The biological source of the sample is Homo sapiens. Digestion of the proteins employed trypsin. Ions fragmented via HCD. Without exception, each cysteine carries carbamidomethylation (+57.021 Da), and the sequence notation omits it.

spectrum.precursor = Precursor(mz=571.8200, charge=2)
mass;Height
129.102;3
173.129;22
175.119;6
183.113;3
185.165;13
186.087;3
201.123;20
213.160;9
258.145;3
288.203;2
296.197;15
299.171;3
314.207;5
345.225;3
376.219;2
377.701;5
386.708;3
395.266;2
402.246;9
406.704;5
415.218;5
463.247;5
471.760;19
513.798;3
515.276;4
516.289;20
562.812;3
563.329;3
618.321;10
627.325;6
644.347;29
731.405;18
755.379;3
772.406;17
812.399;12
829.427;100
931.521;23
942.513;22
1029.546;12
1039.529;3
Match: LSIGQQNGGLR, probability 0.99
PTMs: none
Chemical formula: C47H83N17O16
Precursor mass error: +4.4 ppm
Intensity explained: 79%
Stretches of unproven order: none
Ions assigned: 173.129 -> a2, 175.119 -> y1, 183.113 -> b2-H2O, 186.087 -> int. GQ, 201.123 -> b2, 258.145 -> int. SIG, 288.203 -> y2, 296.197 -> b3-H2O, 299.171 -> int. IGQ, 314.207 -> b3, 345.225 -> y3, 386.708 -> y7++, 402.246 -> y4, 406.704 -> y8-NH3++, 415.218 -> y8++, 463.247 -> y9-NH3++, 471.760 -> y9++, 515.276 -> y10++, 516.289 -> y5, 562.812 -> p-H2O++, 627.325 -> y6-NH3, 644.347 -> y6, 755.379 -> y7-NH3, 772.406 -> y7, 812.399 -> y8-NH3, 829.427 -> y8, 942.513 -> y9, 1029.546 -> y10